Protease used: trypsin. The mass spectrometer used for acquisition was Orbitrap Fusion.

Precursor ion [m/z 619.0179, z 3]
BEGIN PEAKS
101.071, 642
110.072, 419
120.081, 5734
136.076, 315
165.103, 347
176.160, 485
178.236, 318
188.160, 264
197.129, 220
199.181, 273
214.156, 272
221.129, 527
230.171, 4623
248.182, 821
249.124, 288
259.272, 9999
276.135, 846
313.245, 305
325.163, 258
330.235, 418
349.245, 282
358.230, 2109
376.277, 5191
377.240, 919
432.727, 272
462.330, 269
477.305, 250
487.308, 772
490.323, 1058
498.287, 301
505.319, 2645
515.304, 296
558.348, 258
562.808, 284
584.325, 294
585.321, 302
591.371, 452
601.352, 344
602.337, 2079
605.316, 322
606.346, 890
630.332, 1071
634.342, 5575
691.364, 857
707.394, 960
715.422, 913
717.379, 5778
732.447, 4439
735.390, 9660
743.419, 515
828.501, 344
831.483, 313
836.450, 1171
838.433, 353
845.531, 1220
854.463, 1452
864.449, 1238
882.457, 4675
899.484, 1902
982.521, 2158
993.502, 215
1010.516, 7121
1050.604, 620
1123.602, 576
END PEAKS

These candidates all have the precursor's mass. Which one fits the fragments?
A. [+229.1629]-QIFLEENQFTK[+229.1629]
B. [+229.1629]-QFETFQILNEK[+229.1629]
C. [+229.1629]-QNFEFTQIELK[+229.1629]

The answer is B.

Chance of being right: 99%
Matched peaks: imm(Q) = 101.071; imm(F) = 120.081; int. TF-CO = 221.129; cleaved tag = 230.171; int. TF = 249.124; int. FQ = 276.135; a1 = 330.235; b1 = 358.230; y1 = 376.277; a2 = 477.305; y2-H2O = 487.308; y2 = 505.319; y3-H2O = 601.352; y3-NH3 = 602.337; a3 = 606.346; b3 = 634.342; a4 = 707.394; y4-NH3 = 715.422; b4-H2O = 717.379; y4 = 732.447; b4 = 735.390; y5-NH3 = 828.501; y5 = 845.531; a5 = 854.463; b5-H2O = 864.449; b5 = 882.457; a6 = 982.521; b6 = 1010.516; b7 = 1123.602